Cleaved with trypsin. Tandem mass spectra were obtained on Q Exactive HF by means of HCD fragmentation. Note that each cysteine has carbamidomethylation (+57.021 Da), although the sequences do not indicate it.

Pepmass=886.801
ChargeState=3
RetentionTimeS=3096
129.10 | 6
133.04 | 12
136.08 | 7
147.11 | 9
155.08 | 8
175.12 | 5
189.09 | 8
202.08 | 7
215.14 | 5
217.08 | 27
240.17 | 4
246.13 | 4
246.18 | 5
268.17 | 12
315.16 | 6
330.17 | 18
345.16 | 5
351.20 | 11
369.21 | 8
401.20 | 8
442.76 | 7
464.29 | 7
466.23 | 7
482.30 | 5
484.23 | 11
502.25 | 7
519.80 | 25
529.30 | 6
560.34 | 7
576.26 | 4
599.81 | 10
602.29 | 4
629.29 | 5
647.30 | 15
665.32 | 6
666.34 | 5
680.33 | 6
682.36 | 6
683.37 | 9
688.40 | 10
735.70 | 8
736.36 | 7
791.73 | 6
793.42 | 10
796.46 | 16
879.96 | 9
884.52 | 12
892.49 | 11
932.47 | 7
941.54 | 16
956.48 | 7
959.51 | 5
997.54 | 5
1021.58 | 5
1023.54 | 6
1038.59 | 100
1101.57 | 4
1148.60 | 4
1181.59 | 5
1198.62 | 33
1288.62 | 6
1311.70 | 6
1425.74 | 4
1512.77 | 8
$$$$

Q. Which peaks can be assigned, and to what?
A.
129.10  y1-H2O
133.04  imm. C(cam)
136.08  imm. Y
147.11  y1
155.08  int. PG
189.09  a2
202.08  int. SN
215.14  int. IT
217.08  b2
246.18  y2
268.17  int. PGI
315.16  int. ISN
330.17  b3
351.20  int. PGPV
369.21  int. PGIT
401.20  b4
442.76  y8^2
482.30  int. PGITI
484.23  b5-H2O
502.25  b5
519.80  y10^2
560.34  y5
599.81  y11^2
647.30  b6-H2O
665.32  b6
688.40  y6
884.52  y8
932.47  b9
941.54  y9
997.54  y19^2
1021.58  y10-NH3
1038.59  y10
1181.59  y11-NH3
1198.62  y11
1311.70  y12
1425.74  y13
1512.77  y14

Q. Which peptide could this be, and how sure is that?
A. SELATYPGITISNICPGPVQSNIVK, high